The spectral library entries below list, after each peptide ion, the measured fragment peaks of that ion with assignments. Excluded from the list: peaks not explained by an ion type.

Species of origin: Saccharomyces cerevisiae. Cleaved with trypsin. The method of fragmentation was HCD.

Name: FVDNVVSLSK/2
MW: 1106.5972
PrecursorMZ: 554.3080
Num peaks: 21
120.081 100 Imm-F
129.103 24 y1-H2O
130.087 5 y1-NH3
147.113 16 y1
173.130 4 internal SL-CO
201.124 3 internal SL
216.136 3 y2-H2O
219.150 56 a2
230.078 10 internal DN
234.145 8 y2
247.145 7 b2
329.146 12 internal VDN
347.230 6 y3
362.170 3 b3
400.218 2 internal NVVS
428.217 5 internal VDNV
434.264 18 y4
533.333 13 y5
746.442 7 y7
861.470 30 y8
960.539 6 y9
Confidence: firm, 99%